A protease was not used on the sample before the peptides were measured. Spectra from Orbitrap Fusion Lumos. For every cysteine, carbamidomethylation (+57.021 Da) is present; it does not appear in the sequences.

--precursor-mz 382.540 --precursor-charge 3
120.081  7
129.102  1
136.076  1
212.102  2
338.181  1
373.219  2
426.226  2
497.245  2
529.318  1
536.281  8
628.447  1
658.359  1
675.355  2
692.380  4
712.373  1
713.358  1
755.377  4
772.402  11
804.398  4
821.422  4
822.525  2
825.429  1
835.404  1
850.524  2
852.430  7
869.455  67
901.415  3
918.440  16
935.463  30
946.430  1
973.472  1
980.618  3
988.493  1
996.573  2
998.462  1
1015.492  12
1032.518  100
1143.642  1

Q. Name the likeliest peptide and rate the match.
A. IPNERPTRY [confident]

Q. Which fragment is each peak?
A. y2 338.181, y4 536.281, y5 692.380, y6 821.422, y7 935.463, y8 1032.518, y5-NH3 675.355, y6-NH3 804.398, y7-NH3 918.440, y8-NH3 1015.492, internal PN 212.102, internal PNER 497.245, Y immonium 136.076

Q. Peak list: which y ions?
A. y2, y4, y5, y6, y7 and y8.